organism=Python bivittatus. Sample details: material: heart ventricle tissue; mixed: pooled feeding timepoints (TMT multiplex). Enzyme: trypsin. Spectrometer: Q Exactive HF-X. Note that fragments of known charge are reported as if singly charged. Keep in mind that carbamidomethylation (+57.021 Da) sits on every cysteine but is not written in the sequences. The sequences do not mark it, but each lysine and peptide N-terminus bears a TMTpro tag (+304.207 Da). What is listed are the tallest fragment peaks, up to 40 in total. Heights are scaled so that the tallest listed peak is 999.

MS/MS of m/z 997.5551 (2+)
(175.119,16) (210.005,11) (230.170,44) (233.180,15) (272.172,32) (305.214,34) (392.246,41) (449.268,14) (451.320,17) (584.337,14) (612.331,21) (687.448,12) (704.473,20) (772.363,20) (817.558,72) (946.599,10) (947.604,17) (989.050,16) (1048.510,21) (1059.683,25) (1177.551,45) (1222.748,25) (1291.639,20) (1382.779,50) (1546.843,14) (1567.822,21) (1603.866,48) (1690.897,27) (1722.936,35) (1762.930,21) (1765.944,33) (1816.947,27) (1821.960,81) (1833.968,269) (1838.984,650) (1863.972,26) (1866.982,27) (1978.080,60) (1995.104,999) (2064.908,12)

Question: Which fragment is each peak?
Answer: 175.119 y1; 272.172 y2; 305.214 intact tag; 392.246 b1; 449.268 b2; 584.337 a3; 612.331 b3; 687.448 y3-NH3; 704.473 y3; 772.363 b4; 817.558 y4; 946.599 y5; 989.050 p-NH3^2+; 1048.510 b6; 1059.683 y6; 1177.551 b7; 1222.748 y7; 1382.779 y8; 1722.936 b9

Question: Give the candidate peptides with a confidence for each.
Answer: SGYCYLEIKPR
Conf.: 0.99
Next best: none in contention

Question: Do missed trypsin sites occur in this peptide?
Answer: None present.

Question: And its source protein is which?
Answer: Fibrillin-1 (LOC103048648, A0A9F2WEZ4), residues 961 to 971.

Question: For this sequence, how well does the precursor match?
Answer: +0.2 ppm, based on a calculated m/z of 997.5549.

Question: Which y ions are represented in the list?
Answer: y1, y2, y3, y4, y5, y6, y7 and y8.